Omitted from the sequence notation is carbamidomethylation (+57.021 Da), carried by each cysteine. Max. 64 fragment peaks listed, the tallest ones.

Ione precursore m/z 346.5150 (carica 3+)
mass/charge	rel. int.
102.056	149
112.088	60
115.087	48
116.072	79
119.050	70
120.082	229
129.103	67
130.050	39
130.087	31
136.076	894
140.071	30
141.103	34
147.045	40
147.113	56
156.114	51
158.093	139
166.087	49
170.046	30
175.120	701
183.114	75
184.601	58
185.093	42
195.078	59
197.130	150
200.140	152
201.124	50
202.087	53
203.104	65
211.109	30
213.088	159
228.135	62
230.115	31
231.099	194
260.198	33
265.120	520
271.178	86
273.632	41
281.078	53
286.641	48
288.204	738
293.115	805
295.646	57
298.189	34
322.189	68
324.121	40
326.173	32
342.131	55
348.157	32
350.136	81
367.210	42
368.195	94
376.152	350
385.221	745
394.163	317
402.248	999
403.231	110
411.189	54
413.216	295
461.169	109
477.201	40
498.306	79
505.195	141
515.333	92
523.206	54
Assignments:
175.120,y1
288.204,y2
402.248,y3
515.333,y4
293.115,b2
394.163,b3
523.206,b4
158.093,y1-NH3
271.178,y2-NH3
385.221,y3-NH3
498.306,y4-NH3
376.152,b3-H2O
505.195,b4-H2O
265.120,a2
200.140,internal-LN-CO
203.104,internal-ET-CO
213.088,internal-ET-H2O
228.135,internal-LN
231.099,internal-ET
102.056,E immonium
112.088,R-NH3 immonium
136.076,Y immonium
Best candidate: YETELNLR, probability 99%
PTMs: none
Molecular formula: C45H72N12O16
Precursor mass error: +4.1 ppm
Bonds covered: 6 of 7
Source protein: Keratin, type I cytoskeletal 14 (KRT14, P02533)
Protein's organism: Homo sapiens
Precursor neutral mass: 1036.523 Da
Order not shown by the fragments: Y1-E2

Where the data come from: Origin (species): Homo sapiens. The sample: material: saliva; clinical group: healthy; fraction: 1. Digestion enzyme: trypsin. Fragmentation = HCD.